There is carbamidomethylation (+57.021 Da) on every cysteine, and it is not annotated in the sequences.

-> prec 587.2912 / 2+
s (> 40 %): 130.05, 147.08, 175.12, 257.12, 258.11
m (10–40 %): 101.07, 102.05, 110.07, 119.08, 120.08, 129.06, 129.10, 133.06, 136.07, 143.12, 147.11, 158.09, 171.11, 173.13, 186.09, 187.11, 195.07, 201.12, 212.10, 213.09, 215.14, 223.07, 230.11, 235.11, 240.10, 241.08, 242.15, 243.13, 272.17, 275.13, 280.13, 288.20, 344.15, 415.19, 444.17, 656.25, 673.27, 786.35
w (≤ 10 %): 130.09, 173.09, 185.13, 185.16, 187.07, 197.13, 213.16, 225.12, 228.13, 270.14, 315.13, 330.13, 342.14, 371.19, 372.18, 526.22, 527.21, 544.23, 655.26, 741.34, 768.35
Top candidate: TQNAEEIIQQ
Probability correct: 99%
Monoisotopic mass: 1172.5673 Da
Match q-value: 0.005
Interpreted peaks: 147.08: y1, 275.13: y2, 230.11: b2, 344.15: b3, 415.19: b4, 544.23: b5, 673.27: b6, 786.35: b7, 129.06: y1-H2O, 130.05: y1-NH3, 257.12: y2-H2O, 258.11: y2-NH3, 371.19: y3-NH3, 212.10: b2-H2O, 213.09: b2-NH3, 526.22: b5-H2O, 527.21: b5-NH3, 655.26: b6-H2O, 656.25: b6-NH3, 768.35: b7-H2O, 315.13: internal NAE, 330.13: internal AEE, 444.17: internal NAEE, 101.07: immonium Q, 102.05: immonium E

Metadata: Cleavage enzyme: trypsin. These spectra were measured on Q Exactive HF-X.